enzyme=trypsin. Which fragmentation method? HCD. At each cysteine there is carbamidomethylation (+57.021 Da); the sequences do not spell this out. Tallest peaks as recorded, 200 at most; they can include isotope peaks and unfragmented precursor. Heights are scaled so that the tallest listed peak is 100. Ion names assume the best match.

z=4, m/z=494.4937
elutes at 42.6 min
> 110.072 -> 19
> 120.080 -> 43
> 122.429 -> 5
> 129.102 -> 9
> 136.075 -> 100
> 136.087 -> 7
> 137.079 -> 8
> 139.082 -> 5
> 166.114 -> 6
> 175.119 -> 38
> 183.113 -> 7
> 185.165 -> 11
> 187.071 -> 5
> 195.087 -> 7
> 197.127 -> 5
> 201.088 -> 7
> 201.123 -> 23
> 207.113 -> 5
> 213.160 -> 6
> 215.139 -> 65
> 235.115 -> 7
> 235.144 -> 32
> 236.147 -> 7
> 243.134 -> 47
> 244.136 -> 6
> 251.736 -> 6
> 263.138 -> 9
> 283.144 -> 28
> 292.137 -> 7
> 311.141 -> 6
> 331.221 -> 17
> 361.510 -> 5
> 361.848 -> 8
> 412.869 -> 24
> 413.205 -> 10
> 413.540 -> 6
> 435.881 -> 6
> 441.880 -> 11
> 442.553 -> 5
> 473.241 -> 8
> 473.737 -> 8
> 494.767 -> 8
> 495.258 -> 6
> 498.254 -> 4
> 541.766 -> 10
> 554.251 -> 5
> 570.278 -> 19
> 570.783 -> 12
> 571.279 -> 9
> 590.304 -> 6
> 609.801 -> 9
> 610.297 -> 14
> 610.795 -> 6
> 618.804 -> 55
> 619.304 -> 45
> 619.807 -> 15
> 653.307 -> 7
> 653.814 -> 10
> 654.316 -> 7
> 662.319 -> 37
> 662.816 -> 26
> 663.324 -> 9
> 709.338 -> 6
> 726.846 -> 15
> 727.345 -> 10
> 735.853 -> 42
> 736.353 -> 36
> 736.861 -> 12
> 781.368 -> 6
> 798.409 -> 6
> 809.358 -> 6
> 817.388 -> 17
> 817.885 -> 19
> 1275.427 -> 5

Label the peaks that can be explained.
y1 (175.12), y2 (331.22), y2++ (166.11), y5 (590.30), y7 (798.41), y8++ (473.24), y9++ (541.77), y9+++ (361.51), y10++ (570.28), y11++ (618.80), y11+++ (412.87), y12++ (662.32), y12+++ (441.88), y13++ (735.85), y14++ (817.39), b2 (243.13), y6-H2O (709.34), y7-NH3 (781.37), y11-H2O++ (609.80), y11-NH3++ (610.30), y12-H2O++ (653.31), y12-NH3++ (653.81), y13-H2O++ (726.85), a2 (215.14), internal GH (195.09), internal VY-CO (235.14), internal VY (263.14), internal YF-CO (283.14), internal YF (311.14), imm(H) (110.07), imm(F) (120.08), imm(Y) (136.08), imm(Y) 13C (137.08), internal VY-CO 13C (236.15), b2 13C (244.14), y11+++ 13C (413.21), y11+++ 13C2 (413.54), y10++ 13C (570.78), y11-NH3++ 13C (610.80), y11++ 13C (619.30), y11++ 13C2 (619.81), y12-NH3++ 13C (654.32), y12++ 13C (662.82), y13-H2O++ 13C (727.35), y13++ 13C (736.35), y13++ 13C2 (736.86), y14++ 13C (817.89)

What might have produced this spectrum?
LEVYFSPGHFAHGSDRR (firm)

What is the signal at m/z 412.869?
The annotation at m/z 412.869 is y11+++, which stands for the last 11 residues (PGHFAHGSDRR), charge 3+.